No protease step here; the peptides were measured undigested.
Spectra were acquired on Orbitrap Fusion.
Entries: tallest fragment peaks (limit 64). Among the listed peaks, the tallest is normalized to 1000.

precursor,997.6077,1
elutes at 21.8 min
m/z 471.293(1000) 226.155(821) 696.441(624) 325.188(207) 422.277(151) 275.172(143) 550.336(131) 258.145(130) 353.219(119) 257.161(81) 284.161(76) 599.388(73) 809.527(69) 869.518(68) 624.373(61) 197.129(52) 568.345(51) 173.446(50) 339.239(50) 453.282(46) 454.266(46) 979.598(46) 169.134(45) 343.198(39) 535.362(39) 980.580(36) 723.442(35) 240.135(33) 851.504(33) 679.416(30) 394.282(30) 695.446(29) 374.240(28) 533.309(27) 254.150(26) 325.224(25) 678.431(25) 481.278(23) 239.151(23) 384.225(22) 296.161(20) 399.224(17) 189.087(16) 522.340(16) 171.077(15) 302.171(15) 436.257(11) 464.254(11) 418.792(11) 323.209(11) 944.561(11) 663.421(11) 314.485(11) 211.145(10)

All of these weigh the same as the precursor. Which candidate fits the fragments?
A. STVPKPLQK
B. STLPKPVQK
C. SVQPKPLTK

Chosen: B (STLPKPVQK). b and y ions with a match: 5 for A, 12 for B and 1 for C.

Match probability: 0.99
Annotated peaks:
| m/z | ion |
|---|---|
| 169.134 | int(PV-CO) |
| 189.087 | b2 |
| 197.129 | int(PV) |
| 211.145 | int(LP) |
| 226.155 | int(PK) |
| 257.161 | y2-H2O |
| 275.172 | y2 |
| 302.171 | b3 |
| 323.209 | int(PKP) |
| 325.188 | int(PVQ) |
| 325.224 | int(KPV) |
| 339.239 | int(LPK) |
| 374.240 | y3 |
| 399.224 | b4 |
| 422.277 | int(PKPV) |
| 453.282 | y4-H2O |
| 454.266 | y4-NH3 |
| 471.293 | y4 |
| 550.336 | int(PKPVQ) |
| 599.388 | y5 |
| 624.373 | b6 |
| 679.416 | y6-NH3 |
| 695.446 | a7 |
| 696.441 | y6 |
| 723.442 | b7 |
| 809.527 | y7 |
| 851.504 | b8 |
| 979.598 | precursor-H2O |
| 980.580 | precursor-NH3 |